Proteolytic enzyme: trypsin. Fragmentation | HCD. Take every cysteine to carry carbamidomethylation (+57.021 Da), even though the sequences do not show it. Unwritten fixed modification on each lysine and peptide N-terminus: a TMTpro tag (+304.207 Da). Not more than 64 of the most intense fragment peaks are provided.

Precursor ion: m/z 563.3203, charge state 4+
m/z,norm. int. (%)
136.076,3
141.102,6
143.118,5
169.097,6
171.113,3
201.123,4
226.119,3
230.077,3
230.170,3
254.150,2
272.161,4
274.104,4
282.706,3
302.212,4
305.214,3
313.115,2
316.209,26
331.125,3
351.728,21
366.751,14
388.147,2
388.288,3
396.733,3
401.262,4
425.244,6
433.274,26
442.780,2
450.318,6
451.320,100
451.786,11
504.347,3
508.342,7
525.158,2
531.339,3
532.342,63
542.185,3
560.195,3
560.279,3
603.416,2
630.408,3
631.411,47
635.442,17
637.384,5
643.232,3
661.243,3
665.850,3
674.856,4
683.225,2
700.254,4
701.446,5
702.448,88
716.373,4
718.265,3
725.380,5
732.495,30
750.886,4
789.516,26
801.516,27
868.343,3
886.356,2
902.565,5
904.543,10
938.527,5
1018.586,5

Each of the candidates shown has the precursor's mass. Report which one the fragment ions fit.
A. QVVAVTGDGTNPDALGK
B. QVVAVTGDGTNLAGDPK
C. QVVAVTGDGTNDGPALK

QVVAVTGDGTNDGPALK, labeled C.

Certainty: high
Assignments: {"int. PA-CO": 141.102, "int. VA-CO": 143.118, "int. PA": 169.097, "int. VA": 171.113, "int. VT": 201.123, "int. GPA": 226.119, "int. ND": 230.077, "int. AVT-H2O": 254.150, "int. AVT": 272.161, "int. TGD": 274.104, "y2²⁺": 282.706, "intact tag": 305.214, "int. TND-H2O": 313.115, "int. TND": 331.125, "y4²⁺": 366.751, "int. DGTN": 388.147, "b1": 433.274, "y1": 451.320, "a2": 504.347, "b2": 532.342, "a3": 603.416, "b3": 631.411, "y3": 635.442, "y11-H2O²⁺": 665.850, "y11²⁺": 674.856, "b4": 702.448, "y12-H2O²⁺": 716.373, "y12²⁺": 725.380, "y4": 732.495, "y5": 789.516, "b5": 801.516, "b6": 902.565, "y6": 904.543, "y7": 1018.586}